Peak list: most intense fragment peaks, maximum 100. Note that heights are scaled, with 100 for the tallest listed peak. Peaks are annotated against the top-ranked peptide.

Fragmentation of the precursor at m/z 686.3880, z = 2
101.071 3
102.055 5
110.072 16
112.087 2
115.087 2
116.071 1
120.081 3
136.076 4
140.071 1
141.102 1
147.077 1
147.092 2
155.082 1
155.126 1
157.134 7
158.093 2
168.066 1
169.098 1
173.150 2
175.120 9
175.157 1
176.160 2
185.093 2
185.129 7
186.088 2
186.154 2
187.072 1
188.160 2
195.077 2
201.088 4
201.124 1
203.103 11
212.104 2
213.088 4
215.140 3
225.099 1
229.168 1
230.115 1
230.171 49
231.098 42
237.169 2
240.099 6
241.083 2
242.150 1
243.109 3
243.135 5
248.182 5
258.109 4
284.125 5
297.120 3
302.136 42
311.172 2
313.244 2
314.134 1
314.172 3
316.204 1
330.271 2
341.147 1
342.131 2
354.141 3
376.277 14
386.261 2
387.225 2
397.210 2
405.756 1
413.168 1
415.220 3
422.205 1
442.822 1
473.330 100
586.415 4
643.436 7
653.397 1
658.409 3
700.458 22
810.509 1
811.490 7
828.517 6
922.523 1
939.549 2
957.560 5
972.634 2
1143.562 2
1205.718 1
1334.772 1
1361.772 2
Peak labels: 473.330 y2, 230.171 tag ion, 302.136 b3, 231.098 b2, 700.458 y5, 376.277 y1, 203.103 a2, 185.129 internal AL, 157.134 internal AL-CO, 643.436 y4, 811.490 y6-NH3, 240.099 internal EQ-H2O, 828.517 y6, 957.560 y7, 102.055 imm E, 284.125 b3-H2O, 243.135 internal LE, 213.088 b2-H2O, 258.109 internal EQ, 201.088 internal EA, 586.415 y3, 101.071 imm Q, 243.109 internal QGG, 415.220 b4, 215.140 internal LE-CO, 314.172 internal EAL, 158.093 internal QG-CO, 387.225 a4, 397.210 b4-H2O, 939.549 y7-H2O, 186.088 internal QG, 230.115 internal EQ-CO
Peptide: TEALEQGGLPK(tmt)
Match confidence: 99%
Modifications: a TMT 6/10/11-plex tag on K11
Formula: C57[13C]4H103N14[15N]O20
Calculated mass: 1370.7608 Da
Share of listed intensity explained: 77%
Protein match: Cyclin-dependent kinase 7 (CDK7, P50613)
Organism: Homo sapiens

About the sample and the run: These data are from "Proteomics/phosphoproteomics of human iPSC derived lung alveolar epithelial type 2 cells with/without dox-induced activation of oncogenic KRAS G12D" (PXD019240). Sampled organism(s): Homo sapiens. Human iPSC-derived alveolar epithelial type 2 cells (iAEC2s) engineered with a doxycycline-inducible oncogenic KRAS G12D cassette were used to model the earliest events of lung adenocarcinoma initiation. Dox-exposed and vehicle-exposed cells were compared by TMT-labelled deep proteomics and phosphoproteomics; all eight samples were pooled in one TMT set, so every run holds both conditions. Sample details: strain: iPSC line with NKX2-1 GFP and SFTPC tdTomato reporters; material: iPSC-derived alveolar epithelial type 2 cells; genotype: doxycycline-inducible KRAS G12D in AAVS1; extract: whole proteome; tmt mix: doxycycline vs vehicle. Protease for the digest: trypsin. Spectrometer: Q Exactive HF-X. Note that fragments of known charge are reported as if singly charged.